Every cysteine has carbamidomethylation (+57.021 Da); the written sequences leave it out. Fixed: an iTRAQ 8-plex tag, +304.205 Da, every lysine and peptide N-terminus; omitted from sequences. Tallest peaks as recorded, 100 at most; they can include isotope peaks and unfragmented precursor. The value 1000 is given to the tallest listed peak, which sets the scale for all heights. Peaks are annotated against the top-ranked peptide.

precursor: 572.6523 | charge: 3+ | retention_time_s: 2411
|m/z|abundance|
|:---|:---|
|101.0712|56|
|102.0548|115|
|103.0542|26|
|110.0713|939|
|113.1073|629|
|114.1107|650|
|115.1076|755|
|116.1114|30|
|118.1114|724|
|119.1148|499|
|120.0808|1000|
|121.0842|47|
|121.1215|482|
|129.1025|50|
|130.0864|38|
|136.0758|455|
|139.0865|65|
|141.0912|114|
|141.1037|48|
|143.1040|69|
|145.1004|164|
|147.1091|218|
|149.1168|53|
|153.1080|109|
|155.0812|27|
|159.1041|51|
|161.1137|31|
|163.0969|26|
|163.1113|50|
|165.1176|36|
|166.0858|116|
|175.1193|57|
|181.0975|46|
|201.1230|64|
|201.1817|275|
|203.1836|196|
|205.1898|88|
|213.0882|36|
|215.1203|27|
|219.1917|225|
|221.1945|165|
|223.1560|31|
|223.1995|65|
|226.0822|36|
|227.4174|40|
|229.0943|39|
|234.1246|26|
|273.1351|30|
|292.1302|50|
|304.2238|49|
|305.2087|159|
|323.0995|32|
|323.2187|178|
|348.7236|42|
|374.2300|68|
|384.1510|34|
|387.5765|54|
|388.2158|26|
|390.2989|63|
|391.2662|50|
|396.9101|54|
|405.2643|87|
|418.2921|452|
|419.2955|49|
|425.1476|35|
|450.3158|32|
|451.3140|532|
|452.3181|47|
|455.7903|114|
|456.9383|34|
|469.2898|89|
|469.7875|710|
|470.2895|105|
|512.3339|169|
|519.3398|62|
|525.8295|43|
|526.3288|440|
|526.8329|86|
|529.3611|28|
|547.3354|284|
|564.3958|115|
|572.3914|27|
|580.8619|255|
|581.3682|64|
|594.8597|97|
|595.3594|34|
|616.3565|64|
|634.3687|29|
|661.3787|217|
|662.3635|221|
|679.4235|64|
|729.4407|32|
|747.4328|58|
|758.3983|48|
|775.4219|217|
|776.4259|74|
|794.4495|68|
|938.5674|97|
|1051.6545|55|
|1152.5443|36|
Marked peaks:
| m/z | ion |
|---|---|
| 451.3140 | y1 +K |
| 564.3958 | y2 +I |
| 679.4235 | y3 +D |
| 794.4495 | y4 +D |
| 418.2921 | b1 +L |
| 547.3354 | b2 +E |
| 661.3787 | b3 +N |
| 775.4219 | b4 +N |
| 1152.5443 | b7 +FDD |
| 758.3983 | b4-NH3 |
| 390.2989 | a1 |
| 519.3398 | a2 |
| 102.0548 | imm. E |
| 305.2087 | cleaved tag |
| 113.1073 | reporter |
| 114.1107 | reporter |
| 115.1076 | reporter |
| 116.1114 | reporter |
| 118.1114 | reporter |
| 119.1148 | reporter |
| 121.1215 | reporter |
| 419.2955 | b1 13C |
| 452.3181 | y1 13C |
| 776.4259 | b4 13C |
Proposed peptide: LENNFDDIK (0.99)
Modifications: only the fixed ones
Monoisotopic mass: 1714.9351 Da
Precursor mass error: -0.0 ppm
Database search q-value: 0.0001
Organism: Capra hircus
Neutral mass: 1714.935 Da

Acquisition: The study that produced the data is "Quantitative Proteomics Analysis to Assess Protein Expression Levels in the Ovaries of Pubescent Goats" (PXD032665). The sample derives from Capra hircus. Experimental condition: strain: Anhui white goat; material: ovary; itraq mix: prepubertal and pubertal ovaries. Digest: trypsin. Data acquired on Q Exactive HF.